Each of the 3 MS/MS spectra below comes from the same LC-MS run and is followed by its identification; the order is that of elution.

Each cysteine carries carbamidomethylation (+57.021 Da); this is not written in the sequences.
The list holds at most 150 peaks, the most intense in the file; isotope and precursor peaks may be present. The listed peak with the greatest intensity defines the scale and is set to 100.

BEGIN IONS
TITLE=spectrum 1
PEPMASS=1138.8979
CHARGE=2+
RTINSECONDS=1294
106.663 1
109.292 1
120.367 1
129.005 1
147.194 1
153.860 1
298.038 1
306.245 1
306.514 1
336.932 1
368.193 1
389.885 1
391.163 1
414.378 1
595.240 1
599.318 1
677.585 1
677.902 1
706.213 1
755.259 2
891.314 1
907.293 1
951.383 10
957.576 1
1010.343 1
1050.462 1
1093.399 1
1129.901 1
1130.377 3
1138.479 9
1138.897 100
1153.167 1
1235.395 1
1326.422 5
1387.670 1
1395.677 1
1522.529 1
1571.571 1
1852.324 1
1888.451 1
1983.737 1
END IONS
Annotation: 595.240 y4+, 706.213 b5+, 755.259 y5+, 907.293 b7+, 951.383 y7+, 1010.343 y15++, 1050.462 y8+, 1129.901 parent-H2O++, 1130.377 parent-NH3++, 1138.897 parent++, 1326.422 b10+, 1522.529 b12+, 1571.571 y12+
Possible sequences:
1) PCCCQSNCCVPVCCQCK, probability 90%
Modified residues: only the fixed ones
Theoretical neutral mass: 2275.7852 Da
Share of listed intensity explained: 84%
Neutral mass: 2275.781 Da

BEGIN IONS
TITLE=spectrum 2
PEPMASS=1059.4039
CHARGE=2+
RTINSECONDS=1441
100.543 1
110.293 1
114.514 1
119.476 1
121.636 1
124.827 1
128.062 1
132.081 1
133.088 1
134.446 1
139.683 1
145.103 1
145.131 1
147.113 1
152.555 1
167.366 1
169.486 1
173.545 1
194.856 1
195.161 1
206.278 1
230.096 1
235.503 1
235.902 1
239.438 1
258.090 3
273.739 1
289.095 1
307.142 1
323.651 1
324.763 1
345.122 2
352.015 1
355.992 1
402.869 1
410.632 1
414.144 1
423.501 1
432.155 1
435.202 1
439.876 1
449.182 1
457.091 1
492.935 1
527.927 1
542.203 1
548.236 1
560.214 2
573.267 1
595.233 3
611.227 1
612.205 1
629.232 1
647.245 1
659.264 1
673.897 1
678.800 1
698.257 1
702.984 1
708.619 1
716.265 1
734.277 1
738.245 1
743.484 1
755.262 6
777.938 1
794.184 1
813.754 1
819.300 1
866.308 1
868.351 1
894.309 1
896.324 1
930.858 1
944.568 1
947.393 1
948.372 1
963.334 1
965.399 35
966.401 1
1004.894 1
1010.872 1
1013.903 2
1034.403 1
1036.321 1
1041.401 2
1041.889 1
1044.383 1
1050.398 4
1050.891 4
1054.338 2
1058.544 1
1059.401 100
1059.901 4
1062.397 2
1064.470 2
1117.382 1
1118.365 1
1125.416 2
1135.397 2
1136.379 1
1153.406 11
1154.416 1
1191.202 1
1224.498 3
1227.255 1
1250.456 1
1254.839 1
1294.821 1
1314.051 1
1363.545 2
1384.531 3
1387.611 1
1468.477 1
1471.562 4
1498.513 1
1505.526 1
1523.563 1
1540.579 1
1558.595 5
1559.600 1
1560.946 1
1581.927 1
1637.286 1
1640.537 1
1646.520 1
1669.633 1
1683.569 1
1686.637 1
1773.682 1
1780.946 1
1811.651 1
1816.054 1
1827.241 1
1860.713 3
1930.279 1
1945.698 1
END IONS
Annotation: 147.113 y1+, 230.096 a2+, 258.090 b2+, 289.095 CQ internal, 307.142 y2+, 345.122 b3+, 414.144 b4-H2O+, 432.155 b4+, 435.202 y3+, 542.203 b5-H2O+, 560.214 b5+, 595.233 y4+, 629.232 b6-H2O+, 647.245 b6+, 659.264 PICCQ internal, 716.265 b7-H2O+, 734.277 b7+, 755.262 y5+, 866.308 a8+, 868.351 y6+, 894.309 b8+, 930.858 y15++, 948.372 y7-NH3+, 965.399 y7+, 966.401 y7+ isotope, 1010.872 y16++, 1036.321 b9-H2O+, 1050.398 parent-H2O++, 1050.891 parent-H2O++ isotope, 1054.338 b9+, 1059.401 parent++, 1059.901 parent++ isotope, 1064.470 y8+, 1125.416 a10+, 1135.397 b10-H2O+, 1136.379 b10-NH3+, 1153.406 b10+, 1154.416 b10+ isotope, 1224.498 y9+, 1250.456 b11+, 1363.545 b12+, 1384.531 y10+, 1471.562 y11+, 1523.563 b13+, 1540.579 y12-H2O+, 1558.595 y12+, 1559.600 y12+ isotope, 1669.633 y13-NH3+, 1686.637 y13+, 1773.682 y14+, 1811.651 b15+, 1860.713 y15+
Possible sequences:
1) PCSSQSSCCVPICCQCK, probability 99%
Modified residues: only the fixed ones
Theoretical neutral mass: 2116.7927 Da
Share of listed intensity explained: 87%
Neutral mass: 2116.793 Da

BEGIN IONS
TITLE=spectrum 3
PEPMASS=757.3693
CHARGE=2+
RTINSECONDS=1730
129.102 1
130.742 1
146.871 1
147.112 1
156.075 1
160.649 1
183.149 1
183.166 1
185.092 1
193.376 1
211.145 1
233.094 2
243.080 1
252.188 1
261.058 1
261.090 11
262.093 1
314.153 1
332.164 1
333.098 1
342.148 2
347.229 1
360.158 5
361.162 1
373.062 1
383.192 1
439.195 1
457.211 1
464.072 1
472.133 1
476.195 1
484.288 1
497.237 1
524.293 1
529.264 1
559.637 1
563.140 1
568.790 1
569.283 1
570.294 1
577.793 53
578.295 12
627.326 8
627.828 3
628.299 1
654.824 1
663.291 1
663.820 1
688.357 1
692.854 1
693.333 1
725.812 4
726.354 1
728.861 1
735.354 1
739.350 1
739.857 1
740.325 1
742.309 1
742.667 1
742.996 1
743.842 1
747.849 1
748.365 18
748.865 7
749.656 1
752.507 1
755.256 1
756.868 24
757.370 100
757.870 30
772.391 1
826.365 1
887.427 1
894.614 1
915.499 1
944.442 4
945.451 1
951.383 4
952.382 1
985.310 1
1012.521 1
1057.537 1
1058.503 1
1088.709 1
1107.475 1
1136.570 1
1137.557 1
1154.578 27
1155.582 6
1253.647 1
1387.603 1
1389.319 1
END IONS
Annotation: 129.102 y1-H2O+, 147.112 y1+, 183.149 PL-CO internal, 211.145 PL internal, 233.094 a2+, 243.080 b2-H2O+, 261.090 b2+, 262.093 b2+ isotope, 332.164 a3+, 342.148 b3-H2O+, 347.229 y3+, 360.158 b3+, 361.162 b3+ isotope, 383.192 PLGD internal, 457.211 b4+, 484.288 y4+, 529.264 y10++, 568.790 y11-H2O++, 569.283 y11-NH3++, 570.294 b5+, 577.793 y11++, 578.295 y11++ isotope, 692.854 y13++, 748.365 parent-H2O++, 748.865 parent-H2O++ isotope, 757.370 parent++, 757.870 parent++ isotope, 772.391 y7+, 887.427 y8+, 944.442 y9+, 945.451 y9+ isotope, 1136.570 y11-H2O+, 1137.557 y11-NH3+, 1154.578 y11+, 1155.582 y11+ isotope, 1253.647 y12+
Possible sequences:
1) EMVPLGDSNSHSLK, probability 90%
Modified residues: none
Theoretical neutral mass: 1512.7242 Da
Share of listed intensity explained: 81%
Neutral mass: 1512.724 Da

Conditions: Fragmented using HCD. Source: synthetic peptides.